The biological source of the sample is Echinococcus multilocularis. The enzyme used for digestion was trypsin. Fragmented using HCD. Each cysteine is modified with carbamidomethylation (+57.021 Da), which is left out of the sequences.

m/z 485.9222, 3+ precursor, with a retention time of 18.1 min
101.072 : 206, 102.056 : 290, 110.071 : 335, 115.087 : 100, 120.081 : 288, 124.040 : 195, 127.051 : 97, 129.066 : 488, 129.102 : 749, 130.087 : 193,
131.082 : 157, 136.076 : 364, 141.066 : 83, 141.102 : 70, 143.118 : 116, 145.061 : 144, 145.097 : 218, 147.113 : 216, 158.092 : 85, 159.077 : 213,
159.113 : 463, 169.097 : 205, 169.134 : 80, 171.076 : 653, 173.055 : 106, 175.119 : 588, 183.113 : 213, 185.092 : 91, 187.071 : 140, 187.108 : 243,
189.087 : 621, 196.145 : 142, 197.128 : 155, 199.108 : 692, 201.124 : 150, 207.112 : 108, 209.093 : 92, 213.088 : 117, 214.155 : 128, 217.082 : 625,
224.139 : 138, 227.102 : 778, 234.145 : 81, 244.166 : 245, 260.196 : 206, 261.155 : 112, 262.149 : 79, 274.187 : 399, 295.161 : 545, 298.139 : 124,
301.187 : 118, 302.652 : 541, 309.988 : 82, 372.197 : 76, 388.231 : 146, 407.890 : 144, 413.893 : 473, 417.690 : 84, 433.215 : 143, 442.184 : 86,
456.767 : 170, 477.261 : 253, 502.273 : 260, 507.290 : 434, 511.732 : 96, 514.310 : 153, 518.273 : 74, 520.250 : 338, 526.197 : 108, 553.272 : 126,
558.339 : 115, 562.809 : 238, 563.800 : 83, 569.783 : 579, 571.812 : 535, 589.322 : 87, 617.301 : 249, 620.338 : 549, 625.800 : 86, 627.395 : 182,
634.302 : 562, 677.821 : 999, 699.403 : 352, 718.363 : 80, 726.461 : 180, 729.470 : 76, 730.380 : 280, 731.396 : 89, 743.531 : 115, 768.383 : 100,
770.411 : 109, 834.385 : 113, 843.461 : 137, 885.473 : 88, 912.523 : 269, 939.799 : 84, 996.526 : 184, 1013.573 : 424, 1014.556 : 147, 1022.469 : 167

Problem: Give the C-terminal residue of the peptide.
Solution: That is lysine (K).

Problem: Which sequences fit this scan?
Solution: TDPETGEVIRNPK (probable)

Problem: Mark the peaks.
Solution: 102.056 = immonium E, 129.102 = y1-H2O, 130.087 = y1-NH3, 147.113 = y1, 189.087 = a2, 217.082 = b2, 244.166 = y2, 413.893 = y11+++, 456.767 = y8++, 507.290 = y9++, 514.310 = y4, 562.809 = y10-H2O++, 571.812 = y10++, 620.338 = y11++, 627.395 = y5, 726.461 = y6, 912.523 = y8, 1013.573 = y9